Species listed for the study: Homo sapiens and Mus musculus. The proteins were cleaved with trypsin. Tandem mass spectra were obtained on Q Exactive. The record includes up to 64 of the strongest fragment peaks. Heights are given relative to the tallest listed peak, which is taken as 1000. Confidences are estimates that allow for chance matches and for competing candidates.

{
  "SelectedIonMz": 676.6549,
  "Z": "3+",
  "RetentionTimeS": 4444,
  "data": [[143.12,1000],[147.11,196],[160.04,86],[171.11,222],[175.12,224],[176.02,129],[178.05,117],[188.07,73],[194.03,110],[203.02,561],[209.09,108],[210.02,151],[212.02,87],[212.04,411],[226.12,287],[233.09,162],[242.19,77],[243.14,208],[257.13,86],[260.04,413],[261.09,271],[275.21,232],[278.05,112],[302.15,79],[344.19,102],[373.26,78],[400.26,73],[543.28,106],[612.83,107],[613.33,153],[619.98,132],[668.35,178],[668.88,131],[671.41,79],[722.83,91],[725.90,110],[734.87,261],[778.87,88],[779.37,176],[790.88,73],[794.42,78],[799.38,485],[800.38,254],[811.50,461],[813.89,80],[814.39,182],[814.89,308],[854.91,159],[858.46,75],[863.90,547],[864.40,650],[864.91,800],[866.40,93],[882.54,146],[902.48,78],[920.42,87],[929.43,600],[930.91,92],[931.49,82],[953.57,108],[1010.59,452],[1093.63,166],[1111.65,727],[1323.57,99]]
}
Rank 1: GIMEEDEAC(+57.02)GRQYTLKK
Posterior probability: 0.90
Runners-up: -
Precursor mass error: -1.2 ppm; Share of listed intensity explained: 41%; Cleavages seen: 7 of 16; Protein: Junction plakoglobin (JUP, P14923); Protein's organism: Homo sapiens; Precursor neutral mass: 2026.943 Da; Order not fixed by the main ion series: G1-I2, D6-E7, A8-L15
Annotation: 147.11 is y1+ | 275.21 is y2+ | 612.83 is y10++ | 734.87 is y12++ | 799.38 is y13++ | 863.90 is y14++ | 929.43 is y15++ | 171.11 is b2+ | 302.15 is b3+ | 668.35 is y11-H2O++ | 790.88 is y13-NH3++ | 854.91 is y14-H2O++ | 920.42 is y15-H2O++ | 143.12 is a2+ | 613.33 is y10++ isotope | 864.40 is y14++ isotope | 864.91 is y14++ 2nd isotope